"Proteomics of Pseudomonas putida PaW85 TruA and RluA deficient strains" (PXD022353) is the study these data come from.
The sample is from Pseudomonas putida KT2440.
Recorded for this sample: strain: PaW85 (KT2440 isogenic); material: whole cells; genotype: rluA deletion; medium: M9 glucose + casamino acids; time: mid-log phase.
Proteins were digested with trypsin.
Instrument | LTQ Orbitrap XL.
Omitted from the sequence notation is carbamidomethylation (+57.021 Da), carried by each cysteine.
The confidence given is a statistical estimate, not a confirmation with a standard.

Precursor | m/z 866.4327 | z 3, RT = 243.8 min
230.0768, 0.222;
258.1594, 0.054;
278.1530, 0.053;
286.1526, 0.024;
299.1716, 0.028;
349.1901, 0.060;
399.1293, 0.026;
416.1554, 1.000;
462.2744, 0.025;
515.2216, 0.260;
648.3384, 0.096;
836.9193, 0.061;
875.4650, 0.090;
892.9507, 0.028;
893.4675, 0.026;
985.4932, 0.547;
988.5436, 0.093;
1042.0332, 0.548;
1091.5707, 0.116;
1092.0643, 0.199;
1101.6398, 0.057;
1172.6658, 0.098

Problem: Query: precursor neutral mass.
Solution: M = (m/z − 1.00728) × 3 = 2596.276 Da.

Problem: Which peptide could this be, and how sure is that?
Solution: NDWVLGQISDCHALLNLGELAMK
Estimated probability: 99%

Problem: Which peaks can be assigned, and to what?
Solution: 278.15 [y2], 349.19 [y3], 462.27 [y4], 648.34 [y6], 875.47 [y8], 988.54 [y9], 1101.64 [y10], 1172.67 [y11], 892.95 [y16^2+], 985.49 [y18^2+], 1042.03 [y19^2+], 1091.57 [y20^2+], 230.08 [b2], 416.16 [b3], 515.22 [b4], 399.13 [b3-NH3], 258.16 [int(WV-CO)], 286.15 [int(WV)], 299.17 [int(LGQ)], 1092.06 [y20^2+ iso1]

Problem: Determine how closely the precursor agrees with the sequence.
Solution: By calculation the m/z is 866.4332, which means an error of -0.6 ppm.

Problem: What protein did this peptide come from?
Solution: Tetratricopeptide repeat protein (PP_1787, Q88LY9), residues 260 to 282.

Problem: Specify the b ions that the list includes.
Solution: b2, b3 and b4.

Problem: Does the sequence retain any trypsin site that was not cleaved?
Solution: There are none.